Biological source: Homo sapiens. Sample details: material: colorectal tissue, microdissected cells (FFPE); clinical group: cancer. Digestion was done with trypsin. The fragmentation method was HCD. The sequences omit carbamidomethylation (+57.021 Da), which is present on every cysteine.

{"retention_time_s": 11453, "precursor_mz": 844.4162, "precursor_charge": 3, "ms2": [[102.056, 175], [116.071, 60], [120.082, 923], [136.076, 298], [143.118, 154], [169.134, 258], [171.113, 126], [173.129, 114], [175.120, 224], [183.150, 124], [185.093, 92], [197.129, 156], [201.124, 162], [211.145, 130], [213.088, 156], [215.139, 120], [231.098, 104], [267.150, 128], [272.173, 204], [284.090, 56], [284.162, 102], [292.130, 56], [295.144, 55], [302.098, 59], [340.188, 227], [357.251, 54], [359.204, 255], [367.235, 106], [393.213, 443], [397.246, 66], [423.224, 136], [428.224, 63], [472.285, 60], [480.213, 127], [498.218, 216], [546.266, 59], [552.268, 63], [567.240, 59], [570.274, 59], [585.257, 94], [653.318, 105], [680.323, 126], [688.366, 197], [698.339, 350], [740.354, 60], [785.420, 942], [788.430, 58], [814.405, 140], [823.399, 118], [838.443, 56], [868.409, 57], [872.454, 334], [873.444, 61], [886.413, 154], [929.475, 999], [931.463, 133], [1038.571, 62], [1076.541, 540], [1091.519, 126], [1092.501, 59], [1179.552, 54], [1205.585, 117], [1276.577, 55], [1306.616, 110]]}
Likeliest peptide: EGDPVSLSTPLETEFGSPSELSPR - almost certain
Mods: none | Calculated mass: 2530.2075 Da | Precursor mass error: +7.6 ppm | Intensity explained: 79% | Bonds covered: 16 of 23 | From protein: Telomerase Cajal body protein 1 (WRAP53, Q9BUR4) | Residues: 69-92 | Taxon: Homo sapiens | Order taken from the database: E1-D3, P4-V5, S8-T9, P10-E12, S19-E20
Labelled peaks: 929.48 [y(9)], 785.42 [y(7)], 120.08 [Imm-F], 1076.54 [y(10)], 393.21 [y(7)^2+], 698.34 [b(7)], 872.45 [y(8)], 169.13 [internal PV-CO], 359.20 [y(3)], 340.19 [internal PLE], 175.12 [y(1)], 498.22 [b(5)], 272.17 [y(2)], 688.37 [y(6)], 102.06 [a(1)], 201.12 [internal SL], 197.13 [internal PV], 213.09 [internal DP], 886.41 [b(9)], 814.41 [y(15)-H2O^2+], 211.15 [internal PL], 480.21 [b(5)-H2O], 680.32 [b(7)-H2O], 183.15 [internal PL-CO], 823.40 [y(15)^2+], 1205.59 [y(11)], 173.13 [internal SL-CO], 1306.62 [y(12)], 231.10 [internal ET], 284.16 [internal PVS], 585.26 [b(6)], 185.09 [internal SP], 397.25 [internal PVSL], 472.29 [y(4)], 567.24 [b(6)-H2O], 302.10 [b(3)], 868.41 [b(9)-H2O], 284.09 [b(3)-H2O], 292.13 [internal FGS]